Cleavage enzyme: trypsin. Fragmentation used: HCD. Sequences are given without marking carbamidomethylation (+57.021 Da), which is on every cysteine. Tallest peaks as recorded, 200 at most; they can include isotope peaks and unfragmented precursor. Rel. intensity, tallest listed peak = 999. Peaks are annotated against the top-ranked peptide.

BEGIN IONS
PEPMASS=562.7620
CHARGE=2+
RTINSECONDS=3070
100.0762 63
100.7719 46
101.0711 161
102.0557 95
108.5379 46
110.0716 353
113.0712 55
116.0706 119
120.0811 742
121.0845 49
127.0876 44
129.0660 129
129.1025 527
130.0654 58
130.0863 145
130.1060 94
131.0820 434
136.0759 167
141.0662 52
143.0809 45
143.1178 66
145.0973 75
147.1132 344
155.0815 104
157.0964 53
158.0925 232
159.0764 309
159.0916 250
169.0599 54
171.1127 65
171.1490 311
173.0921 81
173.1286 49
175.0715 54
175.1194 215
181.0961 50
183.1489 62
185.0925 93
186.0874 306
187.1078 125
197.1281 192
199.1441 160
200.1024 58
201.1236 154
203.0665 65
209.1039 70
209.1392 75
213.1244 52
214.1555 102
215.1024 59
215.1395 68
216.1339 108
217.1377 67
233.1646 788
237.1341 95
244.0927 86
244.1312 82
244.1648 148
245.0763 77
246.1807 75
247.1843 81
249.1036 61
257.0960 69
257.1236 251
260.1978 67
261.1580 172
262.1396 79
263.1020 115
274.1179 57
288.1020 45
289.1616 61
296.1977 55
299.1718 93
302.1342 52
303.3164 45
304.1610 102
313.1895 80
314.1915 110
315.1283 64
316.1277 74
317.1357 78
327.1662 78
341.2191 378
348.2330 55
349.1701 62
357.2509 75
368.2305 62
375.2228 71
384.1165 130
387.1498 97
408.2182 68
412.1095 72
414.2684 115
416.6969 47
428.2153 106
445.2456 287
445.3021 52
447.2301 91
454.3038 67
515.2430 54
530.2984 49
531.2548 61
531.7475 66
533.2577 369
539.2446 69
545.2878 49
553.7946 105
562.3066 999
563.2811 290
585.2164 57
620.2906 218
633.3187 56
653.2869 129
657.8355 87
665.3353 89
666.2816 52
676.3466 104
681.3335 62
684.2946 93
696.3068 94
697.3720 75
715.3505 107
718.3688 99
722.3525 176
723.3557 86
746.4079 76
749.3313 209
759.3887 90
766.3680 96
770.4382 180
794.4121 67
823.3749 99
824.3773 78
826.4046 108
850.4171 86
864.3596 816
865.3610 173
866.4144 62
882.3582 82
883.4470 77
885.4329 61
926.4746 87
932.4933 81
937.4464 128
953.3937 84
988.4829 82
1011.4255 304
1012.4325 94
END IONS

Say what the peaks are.
| m/z | ion |
|---|---|
| 147.1132 | y1+ |
| 262.1396 | y2+ |
| 349.1701 | y3+ |
| 533.2577 | y5+ |
| 620.2906 | y6+ |
| 749.3313 | y7+ |
| 864.3596 | y8+ |
| 1011.4255 | y9+ |
| 261.1580 | b2+ |
| 129.1025 | y1-H2O+ |
| 130.0863 | y1-NH3+ |
| 244.1312 | y2-H2O+ |
| 515.2430 | y5-H2O+ |
| 302.1342 | y6-NH3++ |
| 233.1646 | a2+ |
| 387.1498 | internal PSSD |
| 102.0557 | immonium E |
| 120.0811 | immonium F |
| 121.0845 | immonium F iso1 |
| 130.1060 | y1-H2O+ iso1 |
| 865.3610 | y8+ iso1 |
| 1012.4325 | y9+ iso1 |

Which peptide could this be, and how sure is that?
LFDESPSSDK
Chance of being right: 99%
Next best: n/a

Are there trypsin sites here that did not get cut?
Missed sites: 0.